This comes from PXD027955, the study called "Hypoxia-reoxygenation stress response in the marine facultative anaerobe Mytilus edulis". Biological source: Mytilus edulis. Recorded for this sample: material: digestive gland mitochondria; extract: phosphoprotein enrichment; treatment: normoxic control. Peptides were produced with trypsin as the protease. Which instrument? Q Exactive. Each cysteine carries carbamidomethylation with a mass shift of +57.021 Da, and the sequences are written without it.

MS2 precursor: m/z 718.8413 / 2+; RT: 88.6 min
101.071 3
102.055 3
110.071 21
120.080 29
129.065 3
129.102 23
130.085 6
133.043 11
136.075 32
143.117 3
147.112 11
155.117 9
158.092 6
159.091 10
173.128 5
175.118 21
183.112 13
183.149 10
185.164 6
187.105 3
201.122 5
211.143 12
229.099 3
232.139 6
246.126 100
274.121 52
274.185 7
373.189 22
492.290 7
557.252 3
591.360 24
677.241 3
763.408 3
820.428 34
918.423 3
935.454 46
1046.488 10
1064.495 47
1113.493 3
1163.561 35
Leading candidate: CLVEN[Deamidated]GGDVAFVR (0.99)
Modifications: deamidation on N5 | Elemental formula: C61H97N17O21S | Theoretical neutral mass: 1435.6766 Da | Precursor mass error: -5.9 ppm | Intensity explained: 70% | Cleavages seen: 9 of 12 | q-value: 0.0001 | Protein: MFI2 (MEDL_31881, A0A8S3SAT8) | Location: 485-497 | Stretches of unproven order: C1-L2, G7-D8, A10-F11
What each peak is:
- 102.06: E immonium
- 120.08: F immonium
- 133.04: a1
- 158.09: y1-17
- 175.12: y1
- 246.13: a2
- 274.12: b2
- 274.19: y2
- 373.19: b3
- 492.29: y4
- 591.36: y5
- 763.41: y7
- 820.43: y8
- 918.42: y9-17
- 935.45: y9
- 1046.49: y10-18
- 1064.50: y10
- 1163.56: y11